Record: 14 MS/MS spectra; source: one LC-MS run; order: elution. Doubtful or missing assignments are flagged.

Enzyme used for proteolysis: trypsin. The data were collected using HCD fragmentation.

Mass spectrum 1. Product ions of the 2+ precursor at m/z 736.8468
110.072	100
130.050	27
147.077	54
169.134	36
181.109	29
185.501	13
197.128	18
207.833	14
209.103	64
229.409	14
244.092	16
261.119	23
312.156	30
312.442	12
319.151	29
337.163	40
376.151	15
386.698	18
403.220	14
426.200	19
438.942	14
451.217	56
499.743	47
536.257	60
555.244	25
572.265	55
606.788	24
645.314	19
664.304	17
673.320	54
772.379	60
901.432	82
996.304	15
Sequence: HAQAQHVEPVDNQ
Confidence: near certain, 99%
Chemical formula: C61H93N21O22
Theoretical neutral mass: 1471.6804 Da
Neutral mass: 1471.679 Da
Cleavage: one end was not made by the enzyme
Fragment ions: 147.077 y1 | 261.119 y2 | 376.151 y3 | 572.265 y5 | 209.103 b2 | 337.163 b3 | 536.257 b5 | 673.320 b6 | 772.379 b7 | 386.698 b7(2+) | 901.432 b8 | 451.217 b8(2+) | 499.743 b9(2+) | 606.788 b11(2+) | 130.050 y1-NH3 | 244.092 y2-NH3 | 555.244 y5-NH3 | 319.151 b3-H2O | 181.109 a2 | 169.134 int PV-CO | 197.128 int PV | 312.156 int PVD | 426.200 int PVDN | 110.072 immonium H

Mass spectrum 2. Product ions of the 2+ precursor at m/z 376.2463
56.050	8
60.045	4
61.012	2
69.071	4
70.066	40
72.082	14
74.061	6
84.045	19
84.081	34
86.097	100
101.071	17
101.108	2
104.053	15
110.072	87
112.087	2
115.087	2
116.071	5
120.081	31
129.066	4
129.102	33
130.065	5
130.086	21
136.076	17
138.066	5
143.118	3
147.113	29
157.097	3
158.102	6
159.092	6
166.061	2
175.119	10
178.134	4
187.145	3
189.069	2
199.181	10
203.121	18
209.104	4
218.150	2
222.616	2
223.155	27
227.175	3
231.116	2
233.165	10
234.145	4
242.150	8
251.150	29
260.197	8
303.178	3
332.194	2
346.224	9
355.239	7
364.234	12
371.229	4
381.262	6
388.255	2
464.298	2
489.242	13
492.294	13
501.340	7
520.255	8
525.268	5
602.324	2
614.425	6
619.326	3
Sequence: HLGAIIK
Confidence: very likely, 90%
Chemical formula: C35H62N10O8
Theoretical neutral mass: 750.4752 Da
Neutral mass: 750.478 Da
Cleavage: one end was not made by the enzyme
Fragment ions: 147.113 y1 | 260.197 y2 | 501.340 y5 | 614.425 y6 | 251.150 b2 | 492.294 b5 | 129.102 y1-H2O | 130.086 y1-NH3 | 223.155 a2 | 464.298 a5 | 101.071 int GA-CO | 129.066 int GA | 199.181 int II-CO | 227.175 int II | 242.150 int LGA | 84.081 immonium K-NH3 | 86.097 immonium L/I | 101.108 immonium K | 110.072 immonium H

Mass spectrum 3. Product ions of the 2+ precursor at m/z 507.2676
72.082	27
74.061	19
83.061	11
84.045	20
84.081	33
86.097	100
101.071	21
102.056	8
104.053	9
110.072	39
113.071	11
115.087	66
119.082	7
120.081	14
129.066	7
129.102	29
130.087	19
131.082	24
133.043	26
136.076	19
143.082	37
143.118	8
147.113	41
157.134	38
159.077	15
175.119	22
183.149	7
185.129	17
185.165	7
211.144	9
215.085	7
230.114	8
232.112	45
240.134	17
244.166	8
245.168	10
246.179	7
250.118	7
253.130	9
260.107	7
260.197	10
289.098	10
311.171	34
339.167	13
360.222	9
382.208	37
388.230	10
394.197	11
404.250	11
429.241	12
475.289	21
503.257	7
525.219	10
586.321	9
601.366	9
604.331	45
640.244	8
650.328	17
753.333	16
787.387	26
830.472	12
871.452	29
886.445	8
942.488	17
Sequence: AAN[-17.0265]GIEAGSIK
Confidence: likely, 70%
Neutral mass: 1012.521 Da
Fragment ions: 147.113 y1 | 260.197 y2 | 404.250 y4 | 475.289 y5 | 604.331 y6 | 871.452 y9 | 942.488 y10 | 143.082 b2 | 129.102 y1-H2O | 130.087 y1-NH3 | 586.321 y6-H2O | 115.087 a2 | 339.167 int AN[-17.0265]GI | 84.045 immonium E-H2O | 84.081 immonium K-NH3 | 86.097 immonium L/I | 102.056 immonium E

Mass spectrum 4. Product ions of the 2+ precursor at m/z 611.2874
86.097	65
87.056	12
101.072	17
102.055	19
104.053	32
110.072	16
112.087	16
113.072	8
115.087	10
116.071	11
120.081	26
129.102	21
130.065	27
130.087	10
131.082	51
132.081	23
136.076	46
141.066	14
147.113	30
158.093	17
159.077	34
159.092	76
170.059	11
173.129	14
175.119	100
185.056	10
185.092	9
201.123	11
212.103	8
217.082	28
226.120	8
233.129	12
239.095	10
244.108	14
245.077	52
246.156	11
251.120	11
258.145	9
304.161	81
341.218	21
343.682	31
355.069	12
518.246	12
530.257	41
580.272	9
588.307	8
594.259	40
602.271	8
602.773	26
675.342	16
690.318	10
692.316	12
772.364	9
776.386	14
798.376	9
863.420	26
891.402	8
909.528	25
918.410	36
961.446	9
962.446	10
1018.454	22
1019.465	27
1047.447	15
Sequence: DELSTSAAAEAR as its M+1 isotope
Confidence: very likely, 90%
Chemical formula: C48H81N15O22
Theoretical neutral mass: 1219.5681 Da
Neutral mass: 1220.560 Da (M+1 peak)
Fragment ions: 175.119 y1 | 246.156 y2 | 588.307 y6 | 675.342 y7 | 776.386 y8 | 863.420 y9 | 245.077 b2 | 158.093 y1-NH3 | 217.082 a2 | 602.271 prec-NH3(2+) | 86.097 immonium L/I | 102.055 immonium E | 112.087 immonium R-NH3 | 602.773 prec-NH3(2+) 13C
Further peaks fit a co-eluting peptide: WGYERPEER (2+, m/z 611.29): 244.108 b2 | 304.161 y2 | 530.257 y4 | 692.316 b5 | 918.410 b7 | 1047.447 b8

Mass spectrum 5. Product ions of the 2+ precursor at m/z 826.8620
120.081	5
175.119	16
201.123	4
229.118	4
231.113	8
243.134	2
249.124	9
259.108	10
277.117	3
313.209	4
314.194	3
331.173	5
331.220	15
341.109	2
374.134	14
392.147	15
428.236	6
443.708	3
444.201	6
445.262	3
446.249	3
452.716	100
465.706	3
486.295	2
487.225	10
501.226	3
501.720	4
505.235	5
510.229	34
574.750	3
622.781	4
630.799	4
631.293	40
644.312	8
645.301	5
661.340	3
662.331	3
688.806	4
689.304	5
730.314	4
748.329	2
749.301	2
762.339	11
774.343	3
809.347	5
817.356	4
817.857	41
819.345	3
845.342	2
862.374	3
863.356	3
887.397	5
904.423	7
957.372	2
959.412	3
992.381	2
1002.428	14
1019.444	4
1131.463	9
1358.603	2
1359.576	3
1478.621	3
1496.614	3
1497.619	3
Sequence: EFDLEN[+0.9840]NESENRR
Confidence: near certain, 99%
Chemical formula: C66H101N21O29
Theoretical neutral mass: 1651.7074 Da
Neutral mass: 1651.709 Da
Fragment ions: 175.119 y1 | 331.220 y2 | 445.262 y3 | 661.340 y5 | 904.423 y7 | 452.716 y7(2+) | 1019.444 y8 | 510.229 y8(2+) | 574.750 y9(2+) | 631.293 y10(2+) | 688.806 y11(2+) | 762.339 y12(2+) | 277.117 b2 | 392.147 b3 | 505.235 b4 | 749.301 b6 | 863.356 b7 | 992.381 b8 | 1478.621 b12 | 313.209 y2-H2O | 314.194 y2-NH3 | 428.236 y3-NH3 | 644.312 y5-NH3 | 887.397 y7-NH3 | 443.708 y7-H2O(2+) | 444.201 y7-NH3(2+) | 1002.428 y8-NH3 | 501.226 y8-H2O(2+) | 501.720 y8-NH3(2+) | 1131.463 y9-NH3 | 622.781 y10-NH3(2+) | 1358.603 y11-H2O | 1359.576 y11-NH3 | 259.108 b2-H2O | 374.134 b3-H2O | 487.225 b4-H2O | 845.342 b7-H2O | 249.124 a2 | 817.857 prec-H2O(2+) | 201.123 int DL-CO | 229.118 int DL | 243.134 int LE | 120.081 immonium F | 689.304 y11(2+) 13C

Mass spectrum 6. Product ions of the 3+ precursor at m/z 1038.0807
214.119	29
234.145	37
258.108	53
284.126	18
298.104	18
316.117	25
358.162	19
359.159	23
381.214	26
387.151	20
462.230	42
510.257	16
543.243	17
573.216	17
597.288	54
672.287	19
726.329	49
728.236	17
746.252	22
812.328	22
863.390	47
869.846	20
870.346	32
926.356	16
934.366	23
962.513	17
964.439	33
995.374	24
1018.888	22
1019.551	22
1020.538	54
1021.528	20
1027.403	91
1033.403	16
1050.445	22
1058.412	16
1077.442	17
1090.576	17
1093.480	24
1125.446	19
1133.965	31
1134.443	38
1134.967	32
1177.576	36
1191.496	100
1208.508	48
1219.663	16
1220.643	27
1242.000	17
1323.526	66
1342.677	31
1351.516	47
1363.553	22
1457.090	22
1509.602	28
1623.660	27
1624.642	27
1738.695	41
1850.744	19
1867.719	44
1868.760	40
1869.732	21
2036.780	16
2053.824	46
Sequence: AEGEEDDVNVWEDNWDDETHESEFSK as its M+1 isotope
Confidence: very likely, 85%
Chemical formula: C131H179N33O56
Theoretical neutral mass: 3110.2173 Da
Neutral mass: 3111.220 Da (M+1 peak)
Fragment ions: 234.145 y2 | 381.214 y3 | 510.257 y4 | 597.288 y5 | 726.329 y6 | 863.390 y7 | 964.439 y8 | 1093.480 y9 | 1208.508 y10 | 1323.526 y11 | 1509.602 y12 | 1623.660 y13 | 812.328 y13(2+) | 1738.695 y14 | 869.846 y14(2+) | 1867.719 y15 | 934.366 y15(2+) | 2053.824 y16 | 1027.403 y16(2+) | 1133.965 y18(2+) | 258.108 b3 | 387.151 b4 | 746.252 b7 | 1191.496 y10-NH3 | 2036.780 y16-NH3 | 1018.888 y16-NH3(2+) | 1125.446 y18-NH3(2+) | 728.236 b7-H2O | 359.159 a4 | 214.119 int VN | 298.104 int EGE-H2O | 316.117 int EGE | 870.346 y14(2+) 13C

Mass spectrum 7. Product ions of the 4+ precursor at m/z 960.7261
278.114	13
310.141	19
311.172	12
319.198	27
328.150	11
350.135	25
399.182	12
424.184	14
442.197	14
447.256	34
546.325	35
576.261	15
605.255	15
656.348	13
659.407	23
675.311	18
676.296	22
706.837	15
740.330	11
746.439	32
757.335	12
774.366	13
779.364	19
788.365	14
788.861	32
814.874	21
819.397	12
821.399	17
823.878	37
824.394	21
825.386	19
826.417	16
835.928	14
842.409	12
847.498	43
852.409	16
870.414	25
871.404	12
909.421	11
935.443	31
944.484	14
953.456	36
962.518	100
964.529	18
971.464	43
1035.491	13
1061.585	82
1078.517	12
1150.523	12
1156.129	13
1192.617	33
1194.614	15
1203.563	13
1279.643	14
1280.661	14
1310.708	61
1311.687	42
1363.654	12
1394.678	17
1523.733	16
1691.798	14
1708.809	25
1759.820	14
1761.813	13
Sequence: EPHMVYLTPETNYAIGSIIGEENSMVDTSLVQTAK as its M+2 isotope
Confidence: very likely, 95%
Chemical formula: C167H265N41O58S2
Theoretical neutral mass: 3836.8489 Da
Neutral mass: 3838.875 Da (M+2 peak)
Fragment ions: 319.198 y3 | 447.256 y4 | 546.325 y5 | 659.407 y6 | 746.439 y7 | 847.498 y8 | 962.518 y9 | 1061.585 y10 | 1192.617 y11 | 1279.643 y12 | 1708.809 y16 | 757.335 b6 | 870.414 b7 | 971.464 b8 | 706.837 b12(2+) | 788.365 b13(2+) | 823.878 b14(2+) | 1759.820 b15 | 1691.798 y16-NH3 | 576.261 b5-H2O | 852.409 b7-H2O | 953.456 b8-H2O | 779.364 b13-H2O(2+) | 814.874 b14-H2O(2+) | 871.404 b15-H2O(2+) | 278.114 int NY | 310.141 int TPE-H2O | 328.150 int TPE | 605.255 int PETNY | 676.296 int PETNYA | 788.861 b13(2+) 13C

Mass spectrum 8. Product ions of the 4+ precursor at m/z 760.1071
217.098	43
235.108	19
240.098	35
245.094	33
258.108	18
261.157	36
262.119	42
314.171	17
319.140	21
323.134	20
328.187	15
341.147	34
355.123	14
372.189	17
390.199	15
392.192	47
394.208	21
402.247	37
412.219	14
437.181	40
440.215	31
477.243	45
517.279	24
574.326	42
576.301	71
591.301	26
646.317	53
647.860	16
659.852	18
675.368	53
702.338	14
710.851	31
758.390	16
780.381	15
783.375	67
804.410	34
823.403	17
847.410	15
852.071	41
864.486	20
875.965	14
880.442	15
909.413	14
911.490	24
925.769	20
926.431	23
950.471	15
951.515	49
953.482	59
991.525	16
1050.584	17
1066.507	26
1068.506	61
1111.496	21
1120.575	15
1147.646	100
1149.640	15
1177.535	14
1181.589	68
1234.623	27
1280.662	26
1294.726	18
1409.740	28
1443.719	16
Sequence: FNGYSQQDAHELMAYVLDGLHEDLNR as its M+2 isotope
Confidence: very likely, 95%
Chemical formula: C132H195N37O44S
Theoretical neutral mass: 3034.3879 Da
Neutral mass: 3036.399 Da (M+2 peak)
Fragment ions: 402.247 y3 | 517.279 y4 | 646.317 y5 | 783.375 y6 | 392.192 y6(2+) | 953.482 y8 | 477.243 y8(2+) | 1068.506 y9 | 1181.589 y10 | 591.301 y10(2+) | 1280.662 y11 | 1443.719 y12 | 823.403 y14(2+) | 780.381 y20(3+) | 852.071 y22(3+) | 262.119 b2 | 319.140 b3 | 440.215 y7-NH3(2+) | 245.094 b2-NH3 | 328.187 int VLD

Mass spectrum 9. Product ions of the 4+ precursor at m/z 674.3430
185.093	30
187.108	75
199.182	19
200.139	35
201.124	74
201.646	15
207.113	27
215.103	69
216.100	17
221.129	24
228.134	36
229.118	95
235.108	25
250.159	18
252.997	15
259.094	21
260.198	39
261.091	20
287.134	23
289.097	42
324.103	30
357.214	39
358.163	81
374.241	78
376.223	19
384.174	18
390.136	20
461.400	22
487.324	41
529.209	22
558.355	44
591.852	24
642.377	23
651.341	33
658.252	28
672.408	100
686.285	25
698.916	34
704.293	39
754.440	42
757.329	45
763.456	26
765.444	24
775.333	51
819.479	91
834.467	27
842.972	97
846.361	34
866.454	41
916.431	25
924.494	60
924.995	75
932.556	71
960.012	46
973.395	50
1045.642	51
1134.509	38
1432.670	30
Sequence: VEEMASGAAYC[+57.0215]QLTHLLFNAINLK as its M+1 isotope
Confidence: near certain, 99%
Chemical formula: C119H189N31O36S2
Theoretical neutral mass: 2692.3353 Da
Neutral mass: 2693.343 Da (M+1 peak)
Fragment ions: 260.198 y2 | 374.241 y3 | 487.324 y4 | 558.355 y5 | 672.408 y6 | 819.479 y7 | 932.556 y8 | 1045.642 y9 | 591.852 y10(2+) | 642.377 y11(2+) | 698.916 y12(2+) | 842.972 y14(2+) | 924.494 y15(2+) | 960.012 y16(2+) | 229.118 b2 | 358.163 b3 | 704.293 b7 | 775.333 b8 | 846.361 b9 | 357.214 y3-NH3 | 754.440 y13-NH3(2+) | 686.285 b7-H2O | 757.329 b8-H2O | 201.124 a2 | 200.139 int IN-CO | 207.113 int AY-CO | 216.100 int ASG | 228.134 int IN | 235.108 int AY | 259.094 int EE | 261.091 int EM | 287.134 int ASGA | 289.097 int C[+57.0215]Q | 324.103 int YC[+57.0215] | 390.136 int EEM | 924.995 y15(2+) 13C

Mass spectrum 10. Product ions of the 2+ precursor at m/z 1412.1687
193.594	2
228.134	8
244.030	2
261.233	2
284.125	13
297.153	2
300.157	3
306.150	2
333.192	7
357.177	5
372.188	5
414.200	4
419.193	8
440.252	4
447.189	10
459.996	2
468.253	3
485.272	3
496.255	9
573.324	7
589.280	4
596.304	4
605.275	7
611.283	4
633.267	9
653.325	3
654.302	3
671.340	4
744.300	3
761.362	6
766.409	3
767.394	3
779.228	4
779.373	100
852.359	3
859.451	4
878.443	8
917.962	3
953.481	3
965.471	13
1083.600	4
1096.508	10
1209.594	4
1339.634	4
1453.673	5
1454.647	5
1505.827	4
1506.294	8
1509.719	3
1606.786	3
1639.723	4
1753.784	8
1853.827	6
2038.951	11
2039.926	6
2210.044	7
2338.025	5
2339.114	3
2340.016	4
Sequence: GSINLEGLGEVN[+0.9840]WDELMSVPADYWK
Confidence: toss-up, 45%
Lower-ranked matches: GSINLEGLGEVNWDELMSVPADYWK as its M+1 isotope (long shot, 25%)
A deamidated peptide is hard to tell from a heavier isotope of the unmodified one.
Neutral mass: 2822.323 Da
Fragment ions for the first candidate: 333.192 y2 | 496.255 y3 | 611.283 y4 | 779.373 y6 | 878.443 y7 | 965.471 y8 | 1096.508 y9 | 1209.594 y10 | 1453.673 y12 | 1639.723 y13 | 1853.827 y15 | 2039.926 y17 | 2210.044 y19 | 372.188 b4 | 485.272 b5 | 671.340 b7 | 761.362 y6-H2O | 468.253 b5-NH3 | 596.304 b6-H2O | 653.325 b7-H2O | 654.302 b7-NH3 | 766.409 b8-H2O | 767.394 b8-NH3 | 228.134 int IN | 284.125 int PAD | 300.157 int LEG | 357.177 int NLE | 414.200 int NLEG | 447.189 int PADY | 633.267 int PADYW

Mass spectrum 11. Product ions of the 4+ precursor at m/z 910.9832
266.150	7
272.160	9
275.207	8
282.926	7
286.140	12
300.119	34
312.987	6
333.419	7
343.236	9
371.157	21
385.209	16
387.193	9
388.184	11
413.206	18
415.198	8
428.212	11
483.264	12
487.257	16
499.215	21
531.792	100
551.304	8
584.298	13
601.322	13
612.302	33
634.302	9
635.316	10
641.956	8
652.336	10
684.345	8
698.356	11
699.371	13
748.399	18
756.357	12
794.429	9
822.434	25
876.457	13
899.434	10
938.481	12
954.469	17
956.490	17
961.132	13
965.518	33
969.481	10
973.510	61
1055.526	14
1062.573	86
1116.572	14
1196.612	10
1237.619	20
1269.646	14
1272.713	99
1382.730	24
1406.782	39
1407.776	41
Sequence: TLGVETSLWELGQQTLPSGEQLPLPPAVFGVYGR as its M+1 isotope
Confidence: toss-up, 50%
Neutral mass: 3639.904 Da (M+1 peak)
Fragment ions: 551.304 y5 | 698.356 y6 | 965.518 y9 | 483.264 y9(2+) | 1062.573 y10 | 531.792 y10(2+) | 1272.713 y12 | 272.160 b3 | 601.322 b6 | 1116.572 b10 | 266.150 int PPA | 286.140 int GVE | 371.157 int PSGE | 428.212 int ELGQ | 499.215 int PSGEQ | 612.302 int PSGEQL

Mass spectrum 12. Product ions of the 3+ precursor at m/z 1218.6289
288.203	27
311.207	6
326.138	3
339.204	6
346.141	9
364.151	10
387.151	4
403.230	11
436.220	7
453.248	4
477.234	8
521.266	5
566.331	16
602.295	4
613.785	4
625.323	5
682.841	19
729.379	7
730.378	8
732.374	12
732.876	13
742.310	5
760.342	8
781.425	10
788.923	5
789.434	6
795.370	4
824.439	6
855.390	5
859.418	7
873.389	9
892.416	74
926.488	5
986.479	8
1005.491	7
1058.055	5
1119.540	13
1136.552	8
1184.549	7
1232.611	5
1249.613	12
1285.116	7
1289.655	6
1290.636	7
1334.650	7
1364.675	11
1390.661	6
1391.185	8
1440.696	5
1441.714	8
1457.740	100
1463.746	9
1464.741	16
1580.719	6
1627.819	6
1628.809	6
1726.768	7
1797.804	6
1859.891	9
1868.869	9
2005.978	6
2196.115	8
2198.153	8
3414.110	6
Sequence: DTFLKPDFTALDVIAFGSSGIPAGINIPNYDDIR as its M+1 isotope
Confidence: near certain, 99%
Chemical formula: C167H254N40O52
Theoretical neutral mass: 3651.8461 Da
Neutral mass: 3652.865 Da (M+1 peak)
Fragment ions: 288.203 y2 | 403.230 y3 | 795.370 y6 | 892.416 y7 | 1005.491 y8 | 1119.540 y9 | 1232.611 y10 | 1289.655 y11 | 1457.740 y13 | 729.379 y13(2+) | 1627.819 y15 | 2005.978 y19 | 364.151 b3 | 477.234 b4 | 1136.552 b10 | 625.323 b11(2+) | 1364.675 b12 | 682.841 b12(2+) | 1463.746 b13 | 732.374 b13(2+) | 788.923 b14(2+) | 824.439 b15(2+) | 926.488 b17(2+) | 2196.115 b21 | 1440.696 y13-NH3 | 346.141 b3-H2O | 339.204 int GIPA | 453.248 int PAGIN | 566.331 int PAGINI | 732.876 b13(2+) 13C | 1464.741 b13 13C | 1628.809 y15 13C

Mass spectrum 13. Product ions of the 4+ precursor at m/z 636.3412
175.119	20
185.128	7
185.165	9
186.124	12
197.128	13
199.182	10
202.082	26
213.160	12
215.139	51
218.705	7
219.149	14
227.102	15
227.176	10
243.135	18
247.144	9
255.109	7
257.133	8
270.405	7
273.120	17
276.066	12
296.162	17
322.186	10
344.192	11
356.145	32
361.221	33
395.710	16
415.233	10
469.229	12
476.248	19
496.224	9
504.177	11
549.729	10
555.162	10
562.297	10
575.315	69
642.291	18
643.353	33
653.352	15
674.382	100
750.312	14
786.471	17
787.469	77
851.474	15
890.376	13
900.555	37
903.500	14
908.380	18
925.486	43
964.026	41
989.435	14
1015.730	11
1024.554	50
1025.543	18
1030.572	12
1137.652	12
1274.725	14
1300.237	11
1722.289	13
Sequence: ELASN[+0.9840]VPEELIAHIVGLIEHNSR as its M+1 isotope
Confidence: likely, 80%
Lower-ranked matches: ELASNVPEELIAHIVGLIEHNSR as its M+2 isotope (long shot, 10%)
A deamidated peptide is hard to tell from a heavier isotope of the unmodified one.
Neutral mass: 2541.336 Da (M+1 peak)
Fragment ions for the first candidate: 175.119 y1 | 257.133 y4(2+) | 642.291 y5 | 925.486 y8 | 1024.554 y9 | 964.026 y17(2+) | 243.135 b2 | 496.224 y4-NH3 | 296.162 b3-H2O | 215.139 a2 | 322.186 int IAH | 356.145 int PEE | 469.229 int PEEL | 653.352 int PEELIA

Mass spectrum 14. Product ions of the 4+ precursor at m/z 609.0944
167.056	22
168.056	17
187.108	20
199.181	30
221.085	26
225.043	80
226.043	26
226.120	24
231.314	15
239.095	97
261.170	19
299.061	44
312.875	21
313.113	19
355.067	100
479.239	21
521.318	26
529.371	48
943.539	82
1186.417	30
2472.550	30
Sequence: ILSPQALGYVANYVADVEGLVIK as its M+1 isotope
Confidence: toss-up, 60%
Neutral mass: 2432.348 Da (M+1 peak)
Fragment ions: 529.371 y5 | 943.539 b9 | 521.318 b5-H2O | 199.181 a2